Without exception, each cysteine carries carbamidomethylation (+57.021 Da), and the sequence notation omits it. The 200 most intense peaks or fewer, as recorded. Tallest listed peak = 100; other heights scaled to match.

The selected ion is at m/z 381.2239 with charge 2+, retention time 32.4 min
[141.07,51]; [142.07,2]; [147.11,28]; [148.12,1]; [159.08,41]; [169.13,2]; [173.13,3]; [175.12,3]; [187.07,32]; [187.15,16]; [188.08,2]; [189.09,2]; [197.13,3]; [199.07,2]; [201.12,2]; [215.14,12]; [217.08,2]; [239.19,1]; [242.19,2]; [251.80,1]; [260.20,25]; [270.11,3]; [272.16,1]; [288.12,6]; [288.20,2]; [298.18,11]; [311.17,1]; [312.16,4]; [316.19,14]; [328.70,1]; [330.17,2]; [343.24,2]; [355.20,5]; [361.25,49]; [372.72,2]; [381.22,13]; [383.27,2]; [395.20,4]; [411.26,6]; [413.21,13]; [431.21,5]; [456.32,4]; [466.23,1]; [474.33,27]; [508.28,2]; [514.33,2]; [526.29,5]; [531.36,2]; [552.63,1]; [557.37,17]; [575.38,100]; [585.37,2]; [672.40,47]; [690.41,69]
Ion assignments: 147.11 -> y1, 260.20 -> y2, 361.25 -> y3, 474.33 -> y4, 575.38 -> y5, 288.20 -> y5++, 690.41 -> y6, 187.07 -> b2, 288.12 -> b3, 242.19 -> y2-H2O, 343.24 -> y3-H2O, 456.32 -> y4-H2O, 557.37 -> y5-H2O, 672.40 -> y6-H2O, 270.11 -> b3-H2O, 159.08 -> a2, 372.72 -> precursor-NH3++, 187.15 -> internal TL-CO, 189.09 -> internal DT-CO, 197.13 -> internal TL-H2O, 199.07 -> internal DT-H2O, 215.14 -> internal TL, 217.08 -> internal DT, 298.18 -> internal TLT-H2O, 312.16 -> internal DTL-H2O, 316.19 -> internal TLT, 330.17 -> internal DTL, 431.21 -> internal DTLT, 148.12 -> y1 isotope, 188.08 -> b2 isotope
Peptide candidates:
#1 ADTLTLK | 99%
PTMs: none
Intensity explained: 81%
Bonds covered: 6 of 6
From protein: Septin-2 (SEPTIN2, Q15019)
Residues whose order the peaks leave open: none

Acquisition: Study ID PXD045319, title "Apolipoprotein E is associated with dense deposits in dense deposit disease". Sample species: Homo sapiens. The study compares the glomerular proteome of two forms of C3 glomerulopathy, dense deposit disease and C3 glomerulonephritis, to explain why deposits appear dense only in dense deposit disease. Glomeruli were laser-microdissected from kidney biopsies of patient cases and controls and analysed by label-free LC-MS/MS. Sample details: material: laser-microdissected glomeruli (FFPE kidney biopsy); clinical group: dense deposit disease. Proteins were digested with trypsin.